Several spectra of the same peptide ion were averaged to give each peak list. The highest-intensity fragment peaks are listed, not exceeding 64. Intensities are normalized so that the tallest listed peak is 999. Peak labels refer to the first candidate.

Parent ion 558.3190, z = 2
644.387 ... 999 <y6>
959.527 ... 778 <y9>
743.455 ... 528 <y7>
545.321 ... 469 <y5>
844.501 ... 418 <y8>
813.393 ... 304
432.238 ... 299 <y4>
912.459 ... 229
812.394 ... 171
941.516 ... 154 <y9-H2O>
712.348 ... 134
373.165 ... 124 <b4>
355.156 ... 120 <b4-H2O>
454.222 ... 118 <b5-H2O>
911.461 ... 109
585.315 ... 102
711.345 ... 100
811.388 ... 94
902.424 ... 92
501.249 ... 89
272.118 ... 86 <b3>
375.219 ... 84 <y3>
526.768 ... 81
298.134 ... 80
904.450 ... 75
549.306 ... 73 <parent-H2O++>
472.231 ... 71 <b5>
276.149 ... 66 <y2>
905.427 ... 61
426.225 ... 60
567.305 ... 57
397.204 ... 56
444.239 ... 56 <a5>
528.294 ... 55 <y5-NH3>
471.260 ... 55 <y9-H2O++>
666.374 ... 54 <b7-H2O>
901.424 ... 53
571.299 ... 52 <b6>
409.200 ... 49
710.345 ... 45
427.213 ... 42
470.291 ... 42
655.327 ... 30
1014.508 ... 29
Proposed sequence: GVDTVVLGVEK, 0.99
Modifications: none
Molecular formula: C49H86N12O17
Monoisotopic mass: 1114.6234 Da

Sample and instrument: The biological material was derived from Zea mays. Fragmented using CID.